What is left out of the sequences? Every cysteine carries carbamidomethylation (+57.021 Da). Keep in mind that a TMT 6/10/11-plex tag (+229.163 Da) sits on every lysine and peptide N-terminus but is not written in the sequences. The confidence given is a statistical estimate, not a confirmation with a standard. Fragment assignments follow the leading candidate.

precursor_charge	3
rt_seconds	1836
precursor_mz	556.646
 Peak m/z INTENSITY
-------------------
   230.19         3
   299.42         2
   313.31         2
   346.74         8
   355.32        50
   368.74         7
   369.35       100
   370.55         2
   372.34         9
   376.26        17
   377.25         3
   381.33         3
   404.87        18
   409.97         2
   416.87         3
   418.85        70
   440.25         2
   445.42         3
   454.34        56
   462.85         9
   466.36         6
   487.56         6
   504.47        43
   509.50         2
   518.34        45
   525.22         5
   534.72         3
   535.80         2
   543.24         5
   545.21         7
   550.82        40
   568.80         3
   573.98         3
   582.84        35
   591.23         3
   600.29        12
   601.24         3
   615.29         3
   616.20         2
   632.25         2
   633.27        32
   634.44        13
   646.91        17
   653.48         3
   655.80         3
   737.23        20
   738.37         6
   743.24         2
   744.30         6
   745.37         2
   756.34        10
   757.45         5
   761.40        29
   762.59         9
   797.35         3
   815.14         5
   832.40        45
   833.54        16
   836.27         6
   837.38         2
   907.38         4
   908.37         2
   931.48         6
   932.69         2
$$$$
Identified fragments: 376.26 is y1 +K, 504.47 is y2 +Q, 633.27 is y3 +E, 761.40 is y4 +Q, 832.40 is y5 +A, 416.87 is y5++, 931.48 is y6 +V, 466.36 is y6++, 534.72 is y7++ +H, 655.80 is y10++ +GQG, 543.24 is b3 +QGQ, 600.29 is b4 +G, 737.23 is b5 +H, 369.35 is b5++, 907.38 is b7 +VA, 454.34 is b7++, 518.34 is b8++ +Q, 582.84 is b9++ +E, 615.29 is y3-H2O, 525.22 is b3-H2O, 418.85 is b6++ or y9+++, 646.91 is b10++ or y10-H2O++, 550.82 is precursor-H2O+++, 377.25 is y1 M+1, 601.24 is b4 M+1, 634.44 is y3 M+1, 738.37 is b5 M+1, 762.59 is y4 M+1, 833.54 is y5 M+1, 908.37 is b7 M+1
Peptide matches:
1) QGQGHVAQEQK (confidence 99%)
Chemical formula: C65[13C]8H120N20[15N]2O22
Theoretical neutral mass: 1666.9157 Da
Intensity explained: 77%
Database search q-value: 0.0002
Source protein: Pyruvate:ferredoxin oxidoreductase (PAPYR_13313, A0ABQ8U3Y7)
Protein positions: 52-62
Taxon: Paratrimastix pyriformis

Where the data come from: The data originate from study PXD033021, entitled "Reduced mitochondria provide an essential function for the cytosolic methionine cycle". The sample was prepared from Paratrimastix pyriformis. Recorded for this sample: material: cells; tmt channels: differential centrifugation subcellular fractions (LOPIT). Protein cleavage by trypsin. The mass spectrometer used was Orbitrap Fusion, with CID as the fragmentation method. Fragments were measured at unit resolution, so match them within 0.5 m/z.